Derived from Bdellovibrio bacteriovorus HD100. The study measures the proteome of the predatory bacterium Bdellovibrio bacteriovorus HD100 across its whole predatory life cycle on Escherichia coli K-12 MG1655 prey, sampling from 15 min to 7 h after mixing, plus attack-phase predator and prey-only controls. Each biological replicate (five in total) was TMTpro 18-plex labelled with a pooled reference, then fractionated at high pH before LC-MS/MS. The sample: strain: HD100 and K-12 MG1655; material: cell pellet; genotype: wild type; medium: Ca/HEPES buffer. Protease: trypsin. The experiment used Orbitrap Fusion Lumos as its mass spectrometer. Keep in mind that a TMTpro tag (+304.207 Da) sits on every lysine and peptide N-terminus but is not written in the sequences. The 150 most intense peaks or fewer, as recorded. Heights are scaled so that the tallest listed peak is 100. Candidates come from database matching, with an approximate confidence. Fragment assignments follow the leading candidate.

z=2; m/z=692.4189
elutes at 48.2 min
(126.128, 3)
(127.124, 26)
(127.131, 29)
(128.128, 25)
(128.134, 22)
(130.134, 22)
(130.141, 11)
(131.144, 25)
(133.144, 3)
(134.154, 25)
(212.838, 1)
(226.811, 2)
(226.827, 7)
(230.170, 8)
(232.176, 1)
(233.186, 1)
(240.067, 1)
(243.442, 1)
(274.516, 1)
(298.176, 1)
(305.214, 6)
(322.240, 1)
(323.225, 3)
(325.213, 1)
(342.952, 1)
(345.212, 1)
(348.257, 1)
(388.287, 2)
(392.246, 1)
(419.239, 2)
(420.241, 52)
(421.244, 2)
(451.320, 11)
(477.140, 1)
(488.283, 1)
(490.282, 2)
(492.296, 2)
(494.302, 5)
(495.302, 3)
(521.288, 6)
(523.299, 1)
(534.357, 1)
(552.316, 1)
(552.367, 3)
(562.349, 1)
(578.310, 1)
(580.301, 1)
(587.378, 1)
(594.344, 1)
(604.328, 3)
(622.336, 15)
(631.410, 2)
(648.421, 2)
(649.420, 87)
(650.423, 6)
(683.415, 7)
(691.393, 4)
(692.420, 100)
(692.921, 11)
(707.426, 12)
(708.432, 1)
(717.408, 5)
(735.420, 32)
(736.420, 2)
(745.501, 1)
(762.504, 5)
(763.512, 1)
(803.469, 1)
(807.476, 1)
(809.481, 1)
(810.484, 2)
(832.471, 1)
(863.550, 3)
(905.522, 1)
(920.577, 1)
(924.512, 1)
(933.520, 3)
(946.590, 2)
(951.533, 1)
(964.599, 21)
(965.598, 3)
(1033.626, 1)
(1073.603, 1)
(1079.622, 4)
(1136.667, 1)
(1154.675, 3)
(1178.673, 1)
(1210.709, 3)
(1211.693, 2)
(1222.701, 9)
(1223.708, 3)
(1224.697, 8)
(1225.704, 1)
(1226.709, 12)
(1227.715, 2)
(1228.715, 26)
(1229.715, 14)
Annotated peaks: 692.42 is p^2 | 649.42 is y3 | 735.42 is b4 | 127.13 is reporter ion | 127.12 is reporter ion | 128.13 is reporter ion | 134.15 is reporter ion | 131.14 is reporter ion | 130.13 is reporter ion | 128.13 is reporter ion | 622.34 is b3 | 707.43 is a4 | 130.14 is reporter ion | 692.92 is p^2 isotope | 451.32 is y1 | 683.42 is p-H2O^2 | 305.21 is whole tag | 650.42 is y3 isotope | 521.29 is b2 | 717.41 is b4-H2O | 762.50 is y4 | 863.55 is y5 | 126.13 is reporter ion | 552.37 is y2 | 133.14 is reporter ion | 604.33 is b3-H2O | 933.52 is b6 | 736.42 is b4 isotope | 631.41 is y3-H2O | 594.34 is a3 | 708.43 is a4 isotope | 488.28 is y6-NH3^2 | 832.47 is b5 | 534.36 is y2-H2O | 392.25 is b1 | 905.52 is a6 | 763.51 is y4 isotope
Suggested sequence: SETLPTK - high, 99%
Modifications: only the fixed ones
Backbone bonds with an ion: 6 of 6
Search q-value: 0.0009
Organism: Bdellovibrio bacteriovorus
Neutral mass: 1382.823 Da